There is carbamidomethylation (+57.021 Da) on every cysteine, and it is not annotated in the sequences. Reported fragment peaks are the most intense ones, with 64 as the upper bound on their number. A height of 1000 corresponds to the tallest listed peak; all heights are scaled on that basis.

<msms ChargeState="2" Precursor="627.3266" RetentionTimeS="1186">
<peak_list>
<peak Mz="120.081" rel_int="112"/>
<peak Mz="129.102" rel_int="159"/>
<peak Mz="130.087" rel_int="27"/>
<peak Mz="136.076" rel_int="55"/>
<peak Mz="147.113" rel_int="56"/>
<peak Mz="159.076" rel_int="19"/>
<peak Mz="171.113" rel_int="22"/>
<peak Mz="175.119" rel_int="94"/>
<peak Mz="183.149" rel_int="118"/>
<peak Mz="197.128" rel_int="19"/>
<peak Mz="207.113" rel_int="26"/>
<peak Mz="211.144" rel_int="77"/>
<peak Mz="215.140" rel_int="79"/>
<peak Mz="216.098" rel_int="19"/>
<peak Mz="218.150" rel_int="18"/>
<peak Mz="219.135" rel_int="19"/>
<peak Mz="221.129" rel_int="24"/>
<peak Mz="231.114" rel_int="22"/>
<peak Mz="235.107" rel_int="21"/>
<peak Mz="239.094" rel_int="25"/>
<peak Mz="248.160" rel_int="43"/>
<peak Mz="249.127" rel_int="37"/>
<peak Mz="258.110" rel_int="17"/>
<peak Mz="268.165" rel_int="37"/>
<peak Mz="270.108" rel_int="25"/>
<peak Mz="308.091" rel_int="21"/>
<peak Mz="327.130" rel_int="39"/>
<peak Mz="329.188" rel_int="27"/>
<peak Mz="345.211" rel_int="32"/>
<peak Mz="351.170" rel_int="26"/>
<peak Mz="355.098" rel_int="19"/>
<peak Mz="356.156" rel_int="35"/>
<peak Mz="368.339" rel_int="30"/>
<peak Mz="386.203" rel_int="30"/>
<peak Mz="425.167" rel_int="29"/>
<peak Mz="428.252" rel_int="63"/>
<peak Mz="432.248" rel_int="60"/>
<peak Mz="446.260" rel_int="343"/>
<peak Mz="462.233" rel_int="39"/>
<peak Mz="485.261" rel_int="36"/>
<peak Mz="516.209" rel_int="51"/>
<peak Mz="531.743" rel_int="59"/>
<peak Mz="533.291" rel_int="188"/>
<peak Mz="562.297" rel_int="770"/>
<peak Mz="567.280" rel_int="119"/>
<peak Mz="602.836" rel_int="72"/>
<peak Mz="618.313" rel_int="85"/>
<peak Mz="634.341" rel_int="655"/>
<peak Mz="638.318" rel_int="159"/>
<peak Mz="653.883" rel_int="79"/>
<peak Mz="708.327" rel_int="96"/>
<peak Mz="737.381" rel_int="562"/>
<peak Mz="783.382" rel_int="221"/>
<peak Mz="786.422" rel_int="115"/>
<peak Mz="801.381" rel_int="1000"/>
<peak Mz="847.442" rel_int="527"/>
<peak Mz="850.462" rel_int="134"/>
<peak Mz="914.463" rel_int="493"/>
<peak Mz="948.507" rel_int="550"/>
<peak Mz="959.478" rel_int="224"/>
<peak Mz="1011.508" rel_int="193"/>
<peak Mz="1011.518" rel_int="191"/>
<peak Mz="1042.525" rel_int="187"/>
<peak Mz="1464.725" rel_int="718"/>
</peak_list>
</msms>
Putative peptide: LEPLYAM[+15.9949]TATK 99%
Mods: oxidation on M7
Chemical formula: C56H92N12O18S
Error: +1.1 ppm
Explained intensity: 33%
Bonds covered: 7 of 10
Protein: Eukaryotic translation initiation factor 3 subunit A (CHLRE_13g564250v5, A0A2K3CZ51)
Protein's organism: Chlamydomonas reinhardtii
Precursor neutral mass: 1252.639 Da
Fragment ions: 129.102 is y1-H2O, 130.087 is y1-NH3, 136.076 is immonium Y, 147.113 is y1, 215.140 is a2, 248.160 is y2, 567.280 is y5, 638.318 is y6, 737.381 is y7-CH4SO, 801.381 is y7, 850.462 is y8-CH4SO, 914.463 is y8, 1011.518 is y9

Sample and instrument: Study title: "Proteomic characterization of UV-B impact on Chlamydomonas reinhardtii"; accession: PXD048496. Organism: Chlamydomonas reinhardtii. The sample: material: cells, membrane-enriched pellet; treatment: UV-B; time: 16 h; medium: High Salt Medium. Cleavage enzyme: trypsin. Which instrument? Q Exactive HF.